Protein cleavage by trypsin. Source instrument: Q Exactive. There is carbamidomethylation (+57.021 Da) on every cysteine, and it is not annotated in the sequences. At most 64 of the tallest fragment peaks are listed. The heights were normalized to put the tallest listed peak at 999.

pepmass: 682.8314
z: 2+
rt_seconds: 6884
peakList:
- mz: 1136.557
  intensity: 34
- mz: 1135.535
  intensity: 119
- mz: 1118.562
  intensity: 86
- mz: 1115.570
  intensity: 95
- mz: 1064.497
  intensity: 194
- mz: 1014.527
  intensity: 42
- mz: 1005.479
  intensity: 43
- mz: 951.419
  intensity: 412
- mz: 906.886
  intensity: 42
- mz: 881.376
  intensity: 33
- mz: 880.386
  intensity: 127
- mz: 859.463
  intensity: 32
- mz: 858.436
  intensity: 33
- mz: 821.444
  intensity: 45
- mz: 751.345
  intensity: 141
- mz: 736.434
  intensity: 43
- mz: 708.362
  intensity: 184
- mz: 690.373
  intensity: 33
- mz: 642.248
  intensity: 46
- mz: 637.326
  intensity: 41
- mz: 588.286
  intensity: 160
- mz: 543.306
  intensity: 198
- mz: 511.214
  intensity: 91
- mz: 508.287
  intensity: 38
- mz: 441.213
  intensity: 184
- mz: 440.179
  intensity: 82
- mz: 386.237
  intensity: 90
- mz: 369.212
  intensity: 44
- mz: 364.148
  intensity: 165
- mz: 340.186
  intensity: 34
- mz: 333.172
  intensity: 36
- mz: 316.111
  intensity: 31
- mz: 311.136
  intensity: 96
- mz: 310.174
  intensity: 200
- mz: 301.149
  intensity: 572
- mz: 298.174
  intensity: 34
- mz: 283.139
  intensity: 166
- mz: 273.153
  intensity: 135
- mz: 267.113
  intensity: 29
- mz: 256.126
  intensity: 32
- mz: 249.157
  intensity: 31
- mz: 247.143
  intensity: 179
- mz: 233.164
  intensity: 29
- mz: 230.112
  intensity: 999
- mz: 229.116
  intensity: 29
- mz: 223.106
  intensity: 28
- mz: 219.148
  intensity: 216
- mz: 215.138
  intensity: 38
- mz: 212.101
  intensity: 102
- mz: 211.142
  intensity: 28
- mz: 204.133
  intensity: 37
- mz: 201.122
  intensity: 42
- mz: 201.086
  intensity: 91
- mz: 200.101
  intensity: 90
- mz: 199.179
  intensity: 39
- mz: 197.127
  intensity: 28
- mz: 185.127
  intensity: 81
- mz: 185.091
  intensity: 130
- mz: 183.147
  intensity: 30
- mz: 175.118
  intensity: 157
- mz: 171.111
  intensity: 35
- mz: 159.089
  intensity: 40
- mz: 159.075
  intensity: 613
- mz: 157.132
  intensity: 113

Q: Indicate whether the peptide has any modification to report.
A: None to report.

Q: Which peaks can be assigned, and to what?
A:
m/z 310.174: y2 +YK
m/z 441.213: y3 +M
m/z 588.286: y4 +F
m/z 751.345: y5 +Y
m/z 880.386: y6 +E
m/z 951.419: y7 +A
m/z 1064.497: y8 +I
m/z 1135.535: y9 +A
m/z 159.075: b2 +TG
m/z 230.112: b3 +A
m/z 301.149: b4 +A
m/z 212.101: b3-H2O
m/z 283.139: b4-H2O
m/z 273.153: a4
m/z 157.132: AI-CO internal
m/z 185.127: AI internal
m/z 200.101: GAA internal
m/z 201.086: AE internal
m/z 311.136: YF internal
m/z 364.148: AEY internal
m/z 440.179: EYF internal
m/z 511.214: AEYF internal

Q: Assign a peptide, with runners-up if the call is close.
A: TGAAIAEYFMYK
Est. probability: 85%
Not ruled out: TGAALAEYFMYK, probability 10%
Mass alone cannot separate the I and L versions.